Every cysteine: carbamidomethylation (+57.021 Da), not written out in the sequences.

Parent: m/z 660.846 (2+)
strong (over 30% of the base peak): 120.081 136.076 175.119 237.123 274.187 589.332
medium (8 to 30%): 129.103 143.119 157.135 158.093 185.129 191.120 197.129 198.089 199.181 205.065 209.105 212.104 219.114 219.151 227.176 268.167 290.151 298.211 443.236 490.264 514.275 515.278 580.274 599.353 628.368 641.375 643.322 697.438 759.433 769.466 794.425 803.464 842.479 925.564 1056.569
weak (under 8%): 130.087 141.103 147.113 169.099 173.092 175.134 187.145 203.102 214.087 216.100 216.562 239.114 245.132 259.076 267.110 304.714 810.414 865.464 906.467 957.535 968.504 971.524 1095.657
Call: LATEM(ox)GIVTDVR [firm]
Chemical formula: C55H97N15O20S; Explained intensity: 33%; Cleavages seen: 7 of 11; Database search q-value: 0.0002; Precursor neutral mass: 1319.677 Da; Order not shown by the fragments: L1-A2, T3-E4, G6-I7, T9-D10
Annotated peaks: a2 (157.14), y1-17 (158.09), y1 (175.12), b2 (185.13), b3-18 (268.17), y2 (274.19), y4 (490.26), y5 (589.33), y7 (759.43), y8-64 (842.48), y8 (906.47)
Probably co-isolated: LLAVGVKPAGLGAR [z=2] - b2 (227.18), b3 (298.21), y7 (641.38), y8 (769.47), y10 (925.56), y12 (1095.66)

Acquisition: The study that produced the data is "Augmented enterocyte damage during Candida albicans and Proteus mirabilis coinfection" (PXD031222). Species in the dataset: Candida albicans and Proteus mirabilis HI4320. Cleavage enzyme: trypsin. The instrument was Q Exactive HF.